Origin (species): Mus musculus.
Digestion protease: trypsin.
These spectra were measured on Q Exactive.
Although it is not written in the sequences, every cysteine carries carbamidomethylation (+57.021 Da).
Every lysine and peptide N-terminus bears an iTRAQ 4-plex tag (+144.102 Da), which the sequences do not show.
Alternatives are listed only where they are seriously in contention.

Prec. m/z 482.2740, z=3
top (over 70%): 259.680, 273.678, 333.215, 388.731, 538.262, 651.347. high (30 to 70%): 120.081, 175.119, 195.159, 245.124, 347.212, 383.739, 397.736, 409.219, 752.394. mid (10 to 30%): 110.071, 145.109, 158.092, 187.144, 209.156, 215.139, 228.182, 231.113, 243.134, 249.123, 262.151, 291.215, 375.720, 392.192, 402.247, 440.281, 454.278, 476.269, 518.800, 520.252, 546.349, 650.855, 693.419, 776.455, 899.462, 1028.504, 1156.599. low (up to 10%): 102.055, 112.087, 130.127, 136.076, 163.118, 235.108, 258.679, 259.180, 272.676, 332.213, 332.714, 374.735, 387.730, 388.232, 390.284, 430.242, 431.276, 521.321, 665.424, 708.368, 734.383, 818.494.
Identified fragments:
m/z 175.119: y1 +R
m/z 262.151: y2 +S
m/z 409.219: y3 +F
m/z 538.262: y4 +E
m/z 651.347: y5 +L
m/z 752.394: y6 +T
m/z 899.462: y7 +F
m/z 1028.504: y8 +E
m/z 209.156: b1 2+ +K
m/z 546.349: b2 +E
m/z 273.678: b2 2+
m/z 693.419: b3 +F
m/z 347.212: b3 2+
m/z 397.736: b4 2+ +T
m/z 454.278: b5 2+ +L
m/z 518.800: b6 2+ +E
m/z 158.092: y1-NH3
m/z 245.124: y2-NH3
m/z 392.192: y3-NH3
m/z 520.252: y4-H2O
m/z 734.383: y6-H2O
m/z 776.455: b4-H2O
m/z 388.731: b4-H2O 2+
m/z 665.424: a3
m/z 476.269: precursor-H2O 3+
m/z 187.144: internal TL-CO
m/z 215.139: internal TL
m/z 231.113: internal FT-H2O
m/z 235.108: internal FS
m/z 243.134: internal LE
m/z 249.123: internal FT
m/z 102.055: imm E
m/z 112.087: imm R-NH3
m/z 120.081: imm F
m/z 145.109: intact tag
Suggested sequence: KEFTLEFSR (almost certain, 99%)
Formula: C61[13C]6H105N15[15N]2O18; Mass error: +2.5 ppm; Bonds covered: 8 of 8; Residues the ladder does not order: none